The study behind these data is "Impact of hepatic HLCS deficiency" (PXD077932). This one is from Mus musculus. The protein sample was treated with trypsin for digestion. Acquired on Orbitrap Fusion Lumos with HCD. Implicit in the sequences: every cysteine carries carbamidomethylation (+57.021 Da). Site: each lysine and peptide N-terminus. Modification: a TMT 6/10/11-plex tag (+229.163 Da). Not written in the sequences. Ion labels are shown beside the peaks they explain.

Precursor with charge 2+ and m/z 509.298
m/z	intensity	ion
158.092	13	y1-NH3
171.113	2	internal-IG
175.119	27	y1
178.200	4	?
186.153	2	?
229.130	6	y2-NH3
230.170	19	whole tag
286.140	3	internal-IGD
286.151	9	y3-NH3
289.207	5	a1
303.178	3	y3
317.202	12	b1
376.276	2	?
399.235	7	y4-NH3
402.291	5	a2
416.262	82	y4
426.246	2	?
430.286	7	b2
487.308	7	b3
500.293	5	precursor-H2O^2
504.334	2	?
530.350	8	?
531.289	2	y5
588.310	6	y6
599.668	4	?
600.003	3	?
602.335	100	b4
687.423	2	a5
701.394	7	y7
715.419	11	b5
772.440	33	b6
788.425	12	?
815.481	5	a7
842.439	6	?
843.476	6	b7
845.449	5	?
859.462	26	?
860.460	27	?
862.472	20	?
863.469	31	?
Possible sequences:
1. SIGDLGAR (prob. 99%)
Molecular formula: C40[13C]4H77N12[15N]O14
Calculated mass: 1016.5817 Da
Intensity explained: 71%
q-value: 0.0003
From protein: Methylthioribose-1-phosphate isomerase (Mri1, Q9CQT1)
Location: 142-149
Precursor neutral mass: 1016.581 Da